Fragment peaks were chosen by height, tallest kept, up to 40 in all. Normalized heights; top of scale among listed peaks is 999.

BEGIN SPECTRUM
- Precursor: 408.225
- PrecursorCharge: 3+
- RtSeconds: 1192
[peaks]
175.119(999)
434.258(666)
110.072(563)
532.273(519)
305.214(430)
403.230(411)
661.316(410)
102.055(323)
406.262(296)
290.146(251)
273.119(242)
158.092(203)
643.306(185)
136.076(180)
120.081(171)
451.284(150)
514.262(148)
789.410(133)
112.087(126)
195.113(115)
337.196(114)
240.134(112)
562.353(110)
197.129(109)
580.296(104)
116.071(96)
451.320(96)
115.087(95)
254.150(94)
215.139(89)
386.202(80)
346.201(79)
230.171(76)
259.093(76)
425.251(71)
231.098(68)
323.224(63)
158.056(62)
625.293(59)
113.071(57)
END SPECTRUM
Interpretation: EK(tmtpro)EELDR [0.99]
Calculated monoisotopic mass: 1221.6526 Da; Intensity explained: 58%; Backbone bonds with an ion: 5 of 6; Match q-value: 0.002; Protein's organism: Homo sapiens
Fragment matches:
- a1, 102.055
- immonium R-NH3, 112.087
- y1-NH3, 158.092
- y1, 175.119
- EE-CO internal, 231.098
- EE internal, 259.093
- y2-NH3, 273.119
- y2, 290.146
- cleaved tag, 305.214
- b3-H2O²⁺, 337.196
- b3²⁺, 346.201
- y3-NH3, 386.202
- y3, 403.230
- y4-H2O, 514.262
- y4, 532.273
- b2, 562.353
- y5-H2O, 643.306
- y5, 661.316

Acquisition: The sample derives from Homo sapiens. Recorded for this sample: strain: PC3; fraction: 12. The proteins underwent trypsin digestion. Note that the data were acquired on Q Exactive with HCD fragmentation.